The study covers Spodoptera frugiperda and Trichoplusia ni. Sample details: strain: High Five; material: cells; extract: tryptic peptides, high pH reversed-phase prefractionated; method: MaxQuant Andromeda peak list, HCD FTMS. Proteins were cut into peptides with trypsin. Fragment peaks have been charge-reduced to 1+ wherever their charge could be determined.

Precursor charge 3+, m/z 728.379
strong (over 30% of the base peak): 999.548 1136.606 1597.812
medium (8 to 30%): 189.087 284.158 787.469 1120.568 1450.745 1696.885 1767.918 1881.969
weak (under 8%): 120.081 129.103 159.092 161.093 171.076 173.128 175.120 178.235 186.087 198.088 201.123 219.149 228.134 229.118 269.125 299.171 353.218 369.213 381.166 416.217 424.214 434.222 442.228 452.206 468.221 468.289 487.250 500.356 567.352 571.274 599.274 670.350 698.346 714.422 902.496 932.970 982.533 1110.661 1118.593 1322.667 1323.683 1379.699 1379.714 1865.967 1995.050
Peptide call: TSLNAVFAGWHPDGTEILVR
Estimated confidence: very high
Next best: none
Mods: none | Calculated monoisotopic mass: 2182.1171 Da | Protein: Uncharacterized protein LOC113491859 (LOC113491859, A0A7E5V993) | Location: 46-65 | Protein's organism: Trichoplusia ni | Order taken from the database: T1-S2, G9-W10, G14-E16, I17-V19
Interpreted peaks: 120.081 = immonium F; 159.092 = immonium W; 161.093 = a2; 171.076 = b2-H2O; 173.128 = SL-CO internal; 175.120 = y1; 186.087 = NA internal; 189.087 = b2; 201.123 = SL internal; 228.134 = LN internal; 284.158 = b3-H2O; 299.171 = LNA internal; 381.166 = GWH internal; 416.217 = b4; 452.206 = AGWH internal; 487.250 = b5; 500.356 = y4; 787.469 = y7; 902.496 = y8; 932.970 = y17-NH3++; 999.548 = y9; 1118.593 = y10-H2O; 1136.606 = y10; 1379.714 = y12; 1450.745 = y13; 1597.812 = y14; 1696.885 = y15; 1767.918 = y16; 1881.969 = y17; 1995.050 = y18